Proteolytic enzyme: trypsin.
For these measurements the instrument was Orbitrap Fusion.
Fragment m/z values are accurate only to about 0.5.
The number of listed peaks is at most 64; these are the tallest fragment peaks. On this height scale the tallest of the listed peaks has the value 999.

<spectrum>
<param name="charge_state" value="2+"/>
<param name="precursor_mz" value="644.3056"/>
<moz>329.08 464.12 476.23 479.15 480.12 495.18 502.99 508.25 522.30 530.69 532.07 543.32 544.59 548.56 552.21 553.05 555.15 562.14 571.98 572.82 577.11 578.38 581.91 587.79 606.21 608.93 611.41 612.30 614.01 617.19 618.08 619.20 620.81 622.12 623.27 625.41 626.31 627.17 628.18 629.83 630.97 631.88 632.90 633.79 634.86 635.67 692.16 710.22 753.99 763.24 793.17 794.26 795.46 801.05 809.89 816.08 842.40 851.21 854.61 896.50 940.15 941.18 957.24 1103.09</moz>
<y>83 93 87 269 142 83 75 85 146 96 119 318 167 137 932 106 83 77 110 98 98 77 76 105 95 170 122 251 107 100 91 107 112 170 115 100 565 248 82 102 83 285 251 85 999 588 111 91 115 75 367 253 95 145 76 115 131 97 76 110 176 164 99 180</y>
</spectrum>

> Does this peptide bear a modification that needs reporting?
Yes, specifically oxidation on M4.

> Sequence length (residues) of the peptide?
The peptide is 11 residues long.

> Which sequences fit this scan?
LAYM[Oxidation]TDTFGPR, 0.99

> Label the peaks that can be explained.
329.08 y3
476.23 y4
495.18 b4
543.32 y9-18^2+
552.21 y9^2+
577.11 y5
587.79 y10^2+
634.86 precursor-18^2+
692.16 y6
793.17 y7
940.15 y8
1103.09 y9

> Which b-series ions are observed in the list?
b4.

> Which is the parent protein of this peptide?
Carboxypeptidase Q (KP509_15G019300, A0A8T2T3J2), residues 74 to 84.

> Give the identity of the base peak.
m/z 634.86: precursor-18^2+, the whole peptide after loss of water.

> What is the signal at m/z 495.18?
The signal at m/z 495.18 is annotated b4: the first 4 residues (LAYM), charge 1+.